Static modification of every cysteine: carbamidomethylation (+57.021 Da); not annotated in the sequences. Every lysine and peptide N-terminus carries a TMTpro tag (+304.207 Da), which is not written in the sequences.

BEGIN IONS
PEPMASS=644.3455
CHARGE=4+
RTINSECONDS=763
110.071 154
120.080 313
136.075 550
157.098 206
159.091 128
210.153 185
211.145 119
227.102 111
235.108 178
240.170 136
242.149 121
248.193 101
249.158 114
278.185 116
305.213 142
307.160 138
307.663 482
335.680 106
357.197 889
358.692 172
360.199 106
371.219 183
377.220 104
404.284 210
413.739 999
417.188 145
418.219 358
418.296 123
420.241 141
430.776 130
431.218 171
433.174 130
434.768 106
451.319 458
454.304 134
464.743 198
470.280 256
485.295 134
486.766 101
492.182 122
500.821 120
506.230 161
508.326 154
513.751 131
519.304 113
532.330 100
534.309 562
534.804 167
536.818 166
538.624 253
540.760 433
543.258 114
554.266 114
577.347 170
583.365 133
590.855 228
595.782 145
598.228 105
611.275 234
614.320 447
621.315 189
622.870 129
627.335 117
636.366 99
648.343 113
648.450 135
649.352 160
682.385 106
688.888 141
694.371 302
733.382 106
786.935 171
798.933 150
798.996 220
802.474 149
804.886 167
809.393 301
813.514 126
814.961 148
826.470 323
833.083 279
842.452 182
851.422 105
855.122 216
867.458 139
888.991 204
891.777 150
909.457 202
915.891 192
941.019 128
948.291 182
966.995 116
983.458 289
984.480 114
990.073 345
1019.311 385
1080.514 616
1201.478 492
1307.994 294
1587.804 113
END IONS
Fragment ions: {"694.37": "y5+", "809.39": "y6+ +D", "983.46": "y8+ +SS", "1080.51": "y9+ +P", "540.76": "y9++", "420.24": "b1+ +D", "614.32": "b3+ +GH", "307.66": "b3++", "357.20": "b4++ +V", "826.47": "b5+ +I", "413.74": "b5++", "470.28": "b6++ +L", "534.31": "b7++ +Q", "590.86": "b8++ +L", "417.19": "y3-NH3+", "682.39": "b10-H2O++", "454.30": "internal VILQ", "110.07": "immonium H", "120.08": "immonium F", "305.21": "intact tag"}
Putative peptide: DGHVILQLNSIPSSDFLCVR
P(correct): 0.99
Other possibilities: none close
Precursor mass error: -2.6 ppm; Cleavages seen: 11 of 19; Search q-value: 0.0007; From protein: Complement C5 (C5, P01031); Protein's organism: Homo sapiens

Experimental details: The analysed material came from Homo sapiens. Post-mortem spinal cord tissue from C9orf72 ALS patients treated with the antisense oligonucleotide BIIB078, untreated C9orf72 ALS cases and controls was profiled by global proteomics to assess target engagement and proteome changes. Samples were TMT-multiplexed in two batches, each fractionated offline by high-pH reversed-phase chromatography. Digest: trypsin. Instrument used: Orbitrap Astral. Fragmentation used: HCD.